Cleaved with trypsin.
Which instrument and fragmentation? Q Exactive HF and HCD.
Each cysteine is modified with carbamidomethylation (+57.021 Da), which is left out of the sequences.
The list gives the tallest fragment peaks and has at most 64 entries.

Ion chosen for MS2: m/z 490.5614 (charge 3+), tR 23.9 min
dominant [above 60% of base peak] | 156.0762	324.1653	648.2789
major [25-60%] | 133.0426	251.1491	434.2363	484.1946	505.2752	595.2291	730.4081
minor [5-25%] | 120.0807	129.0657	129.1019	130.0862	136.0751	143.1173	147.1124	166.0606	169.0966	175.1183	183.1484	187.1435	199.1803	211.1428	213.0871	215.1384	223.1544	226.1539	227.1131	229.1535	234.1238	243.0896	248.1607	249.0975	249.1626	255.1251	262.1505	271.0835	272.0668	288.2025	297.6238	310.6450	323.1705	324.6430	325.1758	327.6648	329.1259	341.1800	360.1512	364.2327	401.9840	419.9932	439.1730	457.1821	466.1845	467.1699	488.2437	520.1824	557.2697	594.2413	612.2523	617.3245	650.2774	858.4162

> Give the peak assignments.
Imm-F = 120.0807 | Imm-C(cam) = 133.0426 | y1 = 156.0762 | internal PA = 169.0966 | internal PL-CO = 183.1484 | internal PL = 211.1428 | internal PD = 213.0871 | b2 = 226.1539 | y2 = 227.1131 | b3-H2O = 323.1705 | y3 = 324.1653 | b5²⁺ = 324.6430 | internal CPA = 329.1259 | b3 = 341.1800 | internal PDF = 360.1512 | internal QCPA = 457.1821 | y4-H2O = 466.1845 | y4 = 484.1946 | b4 = 488.2437 | internal PDFC = 520.1824 | y5-NH3 = 595.2291 | y5 = 612.2523 | b5 = 648.2789 | b7 = 858.4162

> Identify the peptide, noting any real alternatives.
- KPDFCPLQCPAH (99%)

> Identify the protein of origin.
Mucin-2 (Fcgbp, E9Q9C6), residues 1909 to 1920; number of other genes with the same peptide: 1.